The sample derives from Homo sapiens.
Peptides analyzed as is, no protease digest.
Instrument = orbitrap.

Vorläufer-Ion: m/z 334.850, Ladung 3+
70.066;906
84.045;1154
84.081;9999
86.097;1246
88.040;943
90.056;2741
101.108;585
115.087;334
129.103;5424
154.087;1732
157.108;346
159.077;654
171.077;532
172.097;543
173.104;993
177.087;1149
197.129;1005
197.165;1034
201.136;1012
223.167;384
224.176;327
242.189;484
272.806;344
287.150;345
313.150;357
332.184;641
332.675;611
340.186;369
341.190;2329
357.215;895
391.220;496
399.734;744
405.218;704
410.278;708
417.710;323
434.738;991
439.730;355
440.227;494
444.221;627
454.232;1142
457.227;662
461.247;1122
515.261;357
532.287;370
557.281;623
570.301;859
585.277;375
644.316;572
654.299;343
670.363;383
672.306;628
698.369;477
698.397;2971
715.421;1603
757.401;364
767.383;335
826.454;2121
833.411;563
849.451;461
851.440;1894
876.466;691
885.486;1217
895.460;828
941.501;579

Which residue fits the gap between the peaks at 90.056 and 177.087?
The gap comes to 87.031. The residue that fits is serine (S), residue mass 87.032.

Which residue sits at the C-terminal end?
A = alanine.

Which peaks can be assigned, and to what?
- 90.056: y1
- 177.087: y2
- 461.247: y4
- 532.287: y5
- 242.189: b2
- 357.215: b3
- 698.397: b6
- 826.454: b7
- 159.077: y2-H2O
- 444.221: y4-NH3
- 515.261: y5-NH3
- 224.176: b2-H2O
- 340.186: b3-NH3
- 454.232: b4-NH3
- 341.190: b6-NH3²⁺
- 405.218: b7-NH3²⁺
- 101.108: a1
- 84.045: imm. Q-NH3
- 84.081: imm. K-NH3
- 86.097: imm. L/I
- 88.040: imm. D

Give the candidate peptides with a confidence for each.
{"KLDNARQSA": "secure"}

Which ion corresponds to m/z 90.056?
The identity of the m/z 90.056 peak is y1: the last residue (A), charge 1+.

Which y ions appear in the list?
y1, y2, y4 and y5.